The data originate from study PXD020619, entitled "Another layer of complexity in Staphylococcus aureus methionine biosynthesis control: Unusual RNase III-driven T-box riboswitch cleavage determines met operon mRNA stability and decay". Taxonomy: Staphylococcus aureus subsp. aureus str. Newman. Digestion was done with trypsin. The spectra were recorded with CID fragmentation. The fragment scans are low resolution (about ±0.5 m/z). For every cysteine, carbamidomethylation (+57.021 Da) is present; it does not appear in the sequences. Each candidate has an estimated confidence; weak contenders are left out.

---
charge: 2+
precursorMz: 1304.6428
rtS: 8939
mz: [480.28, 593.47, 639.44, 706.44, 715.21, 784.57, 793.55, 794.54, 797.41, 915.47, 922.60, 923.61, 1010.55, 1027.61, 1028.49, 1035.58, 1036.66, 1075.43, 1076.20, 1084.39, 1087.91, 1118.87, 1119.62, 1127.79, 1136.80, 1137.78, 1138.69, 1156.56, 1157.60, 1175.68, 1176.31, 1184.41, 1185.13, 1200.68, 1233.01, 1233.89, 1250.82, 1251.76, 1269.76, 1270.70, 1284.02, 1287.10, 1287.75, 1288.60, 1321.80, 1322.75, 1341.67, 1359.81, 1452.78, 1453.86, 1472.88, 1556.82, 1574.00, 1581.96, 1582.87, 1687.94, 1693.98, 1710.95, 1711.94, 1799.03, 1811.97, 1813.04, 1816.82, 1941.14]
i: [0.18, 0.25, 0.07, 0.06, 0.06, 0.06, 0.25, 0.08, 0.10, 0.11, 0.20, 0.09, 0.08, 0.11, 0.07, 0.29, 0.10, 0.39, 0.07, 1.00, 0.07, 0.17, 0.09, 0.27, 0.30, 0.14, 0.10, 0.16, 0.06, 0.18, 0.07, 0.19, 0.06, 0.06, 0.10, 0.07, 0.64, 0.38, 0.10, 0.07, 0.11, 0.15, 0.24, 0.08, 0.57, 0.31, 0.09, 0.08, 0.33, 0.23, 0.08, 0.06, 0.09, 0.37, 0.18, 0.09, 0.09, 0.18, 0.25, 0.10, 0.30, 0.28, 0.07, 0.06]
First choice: LQISPEETEEMANTLESILDFAK (confident, 99%)
Mods: none
Molecular formula: C113H182N26O42S
Calculated mass: 2607.2626 Da
Precursor mass error: +3.3 ppm
Backbone bonds with an ion: 17 of 22
Taxon: Staphylococcus aureus
Measured neutral mass: 2607.271 Da
Order not shown by the fragments: L1-Q2, P5-E6, D20-K23
Peak assignments:
y4 480.28
y5 593.47
y6 706.44
y7 793.55
y7+i 794.54
b7 797.41
y8 922.60
y8+i 923.61
b9-17 1010.55
b9 1027.61
b9+i 1028.49
y9 1035.58
y9+i 1036.66
y19-18^2 1075.43
y19^2 1084.39
y20-18^2 or y10-18 1118.87
y10-17 1119.62
y20^2 1127.79
y10 1136.80
y10+i 1137.78
b10 1156.56
b10+i 1157.60
y21^2 1184.41
y11 1250.82
y11+i 1251.76
b11-18 1269.76
b11 1287.75
b11+i 1288.60
y12 1321.80
y12+i 1322.75
b12-17 1341.67
y13 1452.78
y13+i 1453.86
b13 1472.88
b14-17 1556.82
b14 1574.00
y14 1581.96
y14+i 1582.87
y15-17 1693.98
y15 1710.95
b16-17 1799.03
y16 1811.97
y16+i 1813.04
y17 1941.14